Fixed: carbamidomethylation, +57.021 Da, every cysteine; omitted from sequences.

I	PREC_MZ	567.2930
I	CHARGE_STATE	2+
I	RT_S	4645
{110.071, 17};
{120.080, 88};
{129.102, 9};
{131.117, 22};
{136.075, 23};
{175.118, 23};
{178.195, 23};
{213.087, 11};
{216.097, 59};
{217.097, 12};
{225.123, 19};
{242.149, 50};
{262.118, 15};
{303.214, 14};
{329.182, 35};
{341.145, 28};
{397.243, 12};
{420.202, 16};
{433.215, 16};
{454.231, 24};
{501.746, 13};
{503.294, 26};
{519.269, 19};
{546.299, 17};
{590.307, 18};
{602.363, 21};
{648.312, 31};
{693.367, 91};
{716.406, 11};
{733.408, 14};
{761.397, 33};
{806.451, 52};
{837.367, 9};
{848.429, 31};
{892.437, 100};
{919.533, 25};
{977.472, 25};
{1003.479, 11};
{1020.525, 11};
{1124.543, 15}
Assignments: {"y1": 175.12, "b2-NH3": 225.12, "b2": 242.15, "y8-H2O++": 501.75, "y4": 519.27, "y5": 648.31, "y6": 761.40, "y7": 892.44}
Likeliest peptide: LQMLEALCR
Confidence: confident, 99%
Chemical formula: C47H84N14O14S2 | Backbone bonds with an ion: 5 of 8 | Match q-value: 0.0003 | Source protein: Xylosyl- and glucuronyltransferase LARGE2 (LARGE2, Q8N3Y3) | Position in protein: 443-451 | Protein's organism: Homo sapiens | Observed mass: 1132.571 Da

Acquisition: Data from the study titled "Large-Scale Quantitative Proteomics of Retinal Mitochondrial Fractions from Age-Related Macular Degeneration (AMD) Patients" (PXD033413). Organism: Homo sapiens. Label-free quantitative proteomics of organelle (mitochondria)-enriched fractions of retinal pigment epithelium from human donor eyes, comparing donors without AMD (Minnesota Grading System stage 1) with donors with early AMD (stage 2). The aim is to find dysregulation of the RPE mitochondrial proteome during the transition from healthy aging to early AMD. The digesting enzyme was trypsin. The instrument used was Orbitrap Fusion Lumos.